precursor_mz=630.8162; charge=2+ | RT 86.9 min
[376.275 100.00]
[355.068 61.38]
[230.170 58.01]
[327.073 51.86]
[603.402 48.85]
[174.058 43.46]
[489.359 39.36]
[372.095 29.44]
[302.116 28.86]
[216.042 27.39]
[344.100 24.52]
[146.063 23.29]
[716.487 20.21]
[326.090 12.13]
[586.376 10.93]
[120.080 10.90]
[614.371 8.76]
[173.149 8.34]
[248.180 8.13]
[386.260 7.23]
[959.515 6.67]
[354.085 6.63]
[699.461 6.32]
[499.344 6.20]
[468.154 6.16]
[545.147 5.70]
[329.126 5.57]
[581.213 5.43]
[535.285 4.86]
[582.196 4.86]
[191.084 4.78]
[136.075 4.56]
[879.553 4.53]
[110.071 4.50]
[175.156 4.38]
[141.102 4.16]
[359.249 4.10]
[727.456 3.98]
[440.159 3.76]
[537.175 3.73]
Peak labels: [(136.075, "imm. Y"), (146.063, "a1"), (174.058, "b1"), (216.042, "imm. Y(ph)"), (230.170, "cleaved tag"), (302.116, "b2"), (344.100, "internal QY(+79.97)-CO"), (359.249, "y1-NH3"), (372.095, "internal QY(+79.97)"), (376.275, "y1"), (489.359, "y2"), (545.147, "b3"), (586.376, "y3-NH3"), (603.402, "y3"), (699.461, "y4-NH3"), (716.487, "y4"), (959.515, "y5")]
Top candidate: (+42.01)-MQY(+79.97)LNIK(+229.16)
Conf.: high
Modified residues: acetylation on the N-terminus, phosphorylation on Y3 and a TMT 6/10/11-plex tag on K7; Monoisotopic mass: 1259.6188 Da; Mass error: -0.8 ppm; Share of listed intensity explained: 67%; Source protein: Tyrosine-protein kinase JAK1 (JAK1, P23458); Taxon: Homo sapiens; Order not fixed by the main ion series: none

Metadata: The sample comes from Homo sapiens. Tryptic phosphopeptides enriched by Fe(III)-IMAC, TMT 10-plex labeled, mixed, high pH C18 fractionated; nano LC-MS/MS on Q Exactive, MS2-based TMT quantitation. The proteins underwent trypsin digestion. Data acquired on Q Exactive.